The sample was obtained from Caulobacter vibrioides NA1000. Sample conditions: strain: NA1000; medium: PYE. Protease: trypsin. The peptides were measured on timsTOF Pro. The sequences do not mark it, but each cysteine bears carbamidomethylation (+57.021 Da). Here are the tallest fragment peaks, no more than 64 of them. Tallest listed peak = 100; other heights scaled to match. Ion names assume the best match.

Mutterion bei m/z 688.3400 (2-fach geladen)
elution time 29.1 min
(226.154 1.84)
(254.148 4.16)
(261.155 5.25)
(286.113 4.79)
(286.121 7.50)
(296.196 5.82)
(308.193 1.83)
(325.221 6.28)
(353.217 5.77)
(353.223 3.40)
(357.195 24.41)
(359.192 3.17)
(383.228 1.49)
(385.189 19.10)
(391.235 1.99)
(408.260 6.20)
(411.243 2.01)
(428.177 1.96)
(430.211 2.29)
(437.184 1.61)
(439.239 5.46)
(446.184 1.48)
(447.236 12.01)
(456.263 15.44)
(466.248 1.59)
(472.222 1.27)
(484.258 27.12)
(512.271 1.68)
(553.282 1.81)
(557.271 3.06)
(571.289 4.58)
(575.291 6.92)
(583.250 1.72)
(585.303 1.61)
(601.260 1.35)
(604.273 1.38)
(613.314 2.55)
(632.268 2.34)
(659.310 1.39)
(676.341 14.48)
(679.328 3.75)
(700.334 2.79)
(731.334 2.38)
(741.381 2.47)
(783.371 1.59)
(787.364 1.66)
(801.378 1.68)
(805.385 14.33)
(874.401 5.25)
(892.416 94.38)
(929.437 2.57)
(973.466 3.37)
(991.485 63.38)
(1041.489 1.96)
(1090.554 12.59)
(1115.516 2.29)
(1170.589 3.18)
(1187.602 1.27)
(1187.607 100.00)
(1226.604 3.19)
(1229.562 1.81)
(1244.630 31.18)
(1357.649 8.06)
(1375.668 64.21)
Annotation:
- 1187.607: y10
- 892.416: y7
- 1375.668: p
- 991.485: y8
- 1244.630: y11
- 484.258: b5
- 357.195: a4
- 385.189: b4
- 456.263: a5
- 676.341: y5
- 805.385: y6
- 1090.554: y9
- 447.236: y3
- 286.121: b3
- 575.291: y4
- 296.196: PVV internal
- 353.217: GPVV internal
- 874.401: y7-H2O
- 261.155: y2
- 571.289: b6
- 254.148: GPV internal
- 679.328: p-H2O^2+
- 973.466: y8-H2O
- 1226.604: y11-H2O
- 1170.589: y10-NH3
- 700.334: b7
- 929.437: b9
- 430.211: y3-NH3
- 1115.516: b10
- 553.282: b6-H2O
- 1229.562: b11
- 512.271: PVVSE internal
- 801.378: b8
- 787.364: y6-H2O
- 585.303: y10-H2O^2+
- 783.371: b8-H2O
- 466.248: b5-H2O
- 383.228: PVVS internal
- 446.184: SETQ internal
- 659.310: y5-NH3
ID: MGPVVSETQWNK 99%
Formula: C60H94N16O19S | Monoisotopic mass: 1374.6602 Da | Mass error: +3.8 ppm | Intensity explained: 89% | Cleavages seen: 11 of 11 | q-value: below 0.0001 | Source protein: Aldehyde dehydrogenase (CCNA_00424, A0A0H3C6U9) | Taxon: Caulobacter vibrioides | Order taken from the database: none